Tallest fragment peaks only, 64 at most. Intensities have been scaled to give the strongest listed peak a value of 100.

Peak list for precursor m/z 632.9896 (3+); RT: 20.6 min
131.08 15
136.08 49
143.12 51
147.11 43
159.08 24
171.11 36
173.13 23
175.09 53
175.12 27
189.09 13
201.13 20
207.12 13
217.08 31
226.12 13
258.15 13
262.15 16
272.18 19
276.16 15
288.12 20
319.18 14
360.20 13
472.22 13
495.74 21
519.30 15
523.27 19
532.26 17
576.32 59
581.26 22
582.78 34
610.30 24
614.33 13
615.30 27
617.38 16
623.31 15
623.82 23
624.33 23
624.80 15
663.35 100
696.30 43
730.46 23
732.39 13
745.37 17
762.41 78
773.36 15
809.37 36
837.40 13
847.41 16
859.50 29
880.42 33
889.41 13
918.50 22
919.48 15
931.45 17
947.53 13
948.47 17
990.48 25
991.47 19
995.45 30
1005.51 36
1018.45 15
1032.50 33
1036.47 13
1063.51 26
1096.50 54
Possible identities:
1. SAATSGAGSTTSGVVSGSLGSR, probability 90%
Modifications: none; Monoisotopic mass: 1895.9185 Da; Share of listed intensity explained: 26%; Bonds covered: 10 of 21; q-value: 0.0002; Protein match: E3 ubiquitin-protein ligase HUWE1 (HUWE1, Q7Z6Z7); Protein positions: 1844-1865; Taxon: Homo sapiens; Neutral mass: 1895.947 Da
Peak identities:
ion	m/z
a2	131.08
b2	159.08
y1	175.12
GSL internal	258.15
y2	262.15
y3	319.18
y5	519.30
y6	576.32
y7	663.35
y8	762.41
b10-H2O	773.36
y10	918.50
b13-H2O	1018.45
b13	1036.47

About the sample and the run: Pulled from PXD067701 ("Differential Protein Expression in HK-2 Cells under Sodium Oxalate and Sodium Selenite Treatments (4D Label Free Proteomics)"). The sample was prepared from Homo sapiens. Urea lysis, FASP trypsin digestion; nanoLC (EASY nLC 1200, 30 cm C18, 150 min gradient) on Q Exactive HF-X, data-dependent acquisition, HCD top 60. Experimental condition: strain: HK-2; material: cells; treatment: sodium oxalate. Proteins were cut into peptides with trypsin. Fragmentation technique: HCD.